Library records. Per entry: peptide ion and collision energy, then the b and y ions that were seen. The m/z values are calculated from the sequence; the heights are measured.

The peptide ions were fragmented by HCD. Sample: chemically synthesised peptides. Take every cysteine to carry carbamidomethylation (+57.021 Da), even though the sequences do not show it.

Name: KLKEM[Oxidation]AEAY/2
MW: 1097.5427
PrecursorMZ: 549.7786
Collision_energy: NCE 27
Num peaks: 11
182.081 70 y1
242.186 10 b2
253.118 57 y2
423.723 31 b7^2
459.242 100 b8^2
485.731 14 y8^2
717.396 16 b6
846.439 37 b7
857.371 10 y7
917.476 50 b8
970.455 18 y8

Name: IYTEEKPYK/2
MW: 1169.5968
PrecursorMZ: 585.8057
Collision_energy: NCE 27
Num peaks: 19
147.113 5 y1
277.155 32 b2
310.176 2 y2
378.202 5 b3
397.208 1 y6^2
407.229 14 y3
447.732 22 y7^2
507.245 1 b4
512.753 1 b8^2
529.264 33 y8^2
535.324 8 y4
636.288 2 b5
664.366 10 y5
764.383 1 b6
793.409 15 y6
861.435 1 b7
894.457 100 y7
1024.499 3 b8
1057.520 21 y8

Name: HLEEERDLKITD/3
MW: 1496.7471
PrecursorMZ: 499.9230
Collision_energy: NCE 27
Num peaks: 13
134.045 38 y1
235.092 65 y2
251.150 34 b2
348.177 5 y3
380.193 5 b3
455.207 26 b7^2
495.267 41 y8^2
509.235 19 b4
511.749 15 b8^2
575.796 100 b9^2
624.309 45 y10^2
632.338 53 b10^2
680.851 38 y11^2

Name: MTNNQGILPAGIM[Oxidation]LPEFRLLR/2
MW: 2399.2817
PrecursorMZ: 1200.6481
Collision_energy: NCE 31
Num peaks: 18
175.119 100 y1
288.203 20 y2
401.287 17 y3
461.181 14 b4
589.240 32 b5
646.261 13 b6
704.457 69 y5
759.345 29 b7
764.937 34 y13^2
821.479 23 y14^2
872.429 31 b8
906.532 16 y16^2
930.552 18 y7
970.561 14 y17^2
1027.583 18 y18^2
1043.636 24 y8
1084.604 14 y19^2
1528.867 21 y13